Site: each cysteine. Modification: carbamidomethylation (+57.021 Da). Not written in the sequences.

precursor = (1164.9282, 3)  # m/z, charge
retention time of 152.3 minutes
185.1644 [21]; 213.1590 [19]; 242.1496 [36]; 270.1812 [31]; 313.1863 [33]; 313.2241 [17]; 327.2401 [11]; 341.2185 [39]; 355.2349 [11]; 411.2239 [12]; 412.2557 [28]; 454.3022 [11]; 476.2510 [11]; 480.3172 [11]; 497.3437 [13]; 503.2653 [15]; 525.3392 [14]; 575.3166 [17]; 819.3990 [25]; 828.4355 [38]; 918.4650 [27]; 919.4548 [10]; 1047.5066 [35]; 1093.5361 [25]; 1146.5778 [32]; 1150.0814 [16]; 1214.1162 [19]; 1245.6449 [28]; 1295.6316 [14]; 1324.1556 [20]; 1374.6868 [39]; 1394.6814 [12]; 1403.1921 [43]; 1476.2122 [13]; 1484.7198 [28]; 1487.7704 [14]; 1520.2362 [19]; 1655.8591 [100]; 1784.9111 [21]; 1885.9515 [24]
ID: VIGALAYGTGYGALNWTEPALEVVEVCRPCVK [0.99]
Modified residues: only the fixed ones
Chemical formula: C157H246N40O46S2
Calculated monoisotopic mass: 3491.7581 Da
Bond coverage: 22 of 31
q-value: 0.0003
Measured neutral mass: 3491.763 Da
Order not fixed by the main ion series: V1-I2, G8-T9, G12-A13, N15-W16, P19-A20, C27-R28, P29-K32
Fragment ions:
185.1644 [21] (a2); 213.1590 [19] (b2); 242.1496 [36] (internal-IGA); 270.1812 [31] (b3); 313.1863 [33] (internal-GALA); 313.2241 [17] (a4); 327.2401 [11] (n/a); 341.2185 [39] (b4); 355.2349 [11] (internal-IGAL); 411.2239 [12] (internal-EPAL); 412.2557 [28] (n/a); 454.3022 [11] (b5); 476.2510 [11] (n/a); 480.3172 [11] (n/a); 497.3437 [13] (a6); 503.2653 [15] (y4); 525.3392 [14] (b6); 575.3166 [17] (n/a); 819.3990 [25] (y6); 828.4355 [38] (y14^2); 918.4650 [27] (y7); 919.4548 [10] (n/a); 1047.5066 [35] (y8); 1093.5361 [25] (y18^2); 1146.5778 [32] (y9); 1150.0814 [16] (y19^2); 1214.1162 [19] (y21^2); 1245.6449 [28] (y10); 1295.6316 [14] (y22^2); 1324.1556 [20] (y23^2); 1374.6868 [39] (y11); 1394.6814 [12] (y25-NH3^2); 1403.1921 [43] (y25^2); 1476.2122 [13] (y26-NH3^2); 1484.7198 [28] (y26^2); 1487.7704 [14] (y12); 1520.2362 [19] (y27^2); 1655.8591 [100] (y14); 1784.9111 [21] (y15); 1885.9515 [24] (y16)

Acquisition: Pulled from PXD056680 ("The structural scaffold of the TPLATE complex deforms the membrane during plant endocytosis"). The sample analysed here came from Arabidopsis thaliana. The protease used was trypsin.